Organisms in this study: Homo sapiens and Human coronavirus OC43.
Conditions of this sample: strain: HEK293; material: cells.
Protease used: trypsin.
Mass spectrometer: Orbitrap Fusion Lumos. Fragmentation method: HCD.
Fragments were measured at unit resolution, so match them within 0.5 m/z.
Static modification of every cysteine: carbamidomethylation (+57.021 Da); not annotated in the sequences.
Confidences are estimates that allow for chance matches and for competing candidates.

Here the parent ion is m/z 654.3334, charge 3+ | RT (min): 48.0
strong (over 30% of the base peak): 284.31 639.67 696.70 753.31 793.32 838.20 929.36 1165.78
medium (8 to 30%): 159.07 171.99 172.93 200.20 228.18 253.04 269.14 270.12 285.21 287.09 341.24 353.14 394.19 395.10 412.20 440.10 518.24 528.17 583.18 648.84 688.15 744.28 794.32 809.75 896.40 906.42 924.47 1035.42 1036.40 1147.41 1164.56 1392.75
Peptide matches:
1. NGDGLLNIEEIHQLMHK: 0.99
PTMs: none | Formula: C84H137N25O27S | Calculated mass: 1959.9836 Da | Precursor error: -2.7 ppm | Share of listed intensity explained: 62% | Bonds covered: 12 of 16 | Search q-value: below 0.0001 | Organism: Homo sapiens | Measured neutral mass: 1959.978 Da
Interpreted peaks:
m/z 753.31: y12++
m/z 696.70: y11++
m/z 639.67: y10++
m/z 838.20: y14++
m/z 793.32: y6
m/z 284.31: y2
m/z 1164.56: y9
m/z 583.18: y9++
m/z 171.99: b2
m/z 794.32: y6 M+1
m/z 809.75: y13++
m/z 287.09: b3
m/z 906.42: y7
m/z 924.47: y16++
m/z 440.10: b5-NH3
m/z 1035.42: y8
m/z 269.14: b3-H2O
m/z 528.17: y4 or b10++
m/z 518.24: y8++